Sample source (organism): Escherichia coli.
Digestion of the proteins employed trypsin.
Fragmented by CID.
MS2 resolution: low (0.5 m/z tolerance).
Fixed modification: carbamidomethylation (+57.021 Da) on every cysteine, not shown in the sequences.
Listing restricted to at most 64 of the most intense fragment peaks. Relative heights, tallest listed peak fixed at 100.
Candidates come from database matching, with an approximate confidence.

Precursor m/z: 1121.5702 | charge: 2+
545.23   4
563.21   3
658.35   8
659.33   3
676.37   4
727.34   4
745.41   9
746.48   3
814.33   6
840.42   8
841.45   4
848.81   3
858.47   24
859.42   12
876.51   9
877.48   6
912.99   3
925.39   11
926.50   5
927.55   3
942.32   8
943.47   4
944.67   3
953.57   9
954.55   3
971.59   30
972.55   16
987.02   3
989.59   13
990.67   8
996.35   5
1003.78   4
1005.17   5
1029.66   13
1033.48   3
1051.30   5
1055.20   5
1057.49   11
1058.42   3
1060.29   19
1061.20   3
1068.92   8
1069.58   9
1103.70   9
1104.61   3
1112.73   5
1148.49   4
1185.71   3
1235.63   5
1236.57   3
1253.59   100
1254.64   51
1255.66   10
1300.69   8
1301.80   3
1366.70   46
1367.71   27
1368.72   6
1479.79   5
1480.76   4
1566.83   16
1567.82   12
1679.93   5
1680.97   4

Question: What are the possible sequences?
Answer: LAGTGYLSILPVDQGVEHSAGAS
Conf.: confident
Alternatives: none

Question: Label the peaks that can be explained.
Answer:
ion	m/z
b6-18	545.23
b6	563.21
b7	676.37
b8-18	745.41
b8-18 iso1	746.48
y9	814.33
y17(2+)	840.42
b9-18	858.47
b9-18 iso1	859.42
b9	876.51
b9 iso1	877.48
y10-17	925.39
y10-17 iso1	926.50
y10	942.32
y10 iso1	943.47
b10-18	971.59
b10-18 iso1	972.55
b10	989.59
b10 iso1	990.67
y21(2+)	1029.66
y11	1057.49
y11 iso1	1058.42
precursor-18(2+)	1112.73
b12	1185.71
y13-18	1235.63
y13	1253.59
y13 iso1	1254.64
b13	1300.69
b13 iso1	1301.80
y14	1366.70
y14 iso1	1367.71
y15	1479.79
y15 iso1	1480.76
y16	1566.83
y17	1679.93
y17 iso1	1680.97

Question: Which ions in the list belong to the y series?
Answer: y9, y10, y11, y13, y14, y15, y16, y17 and y21.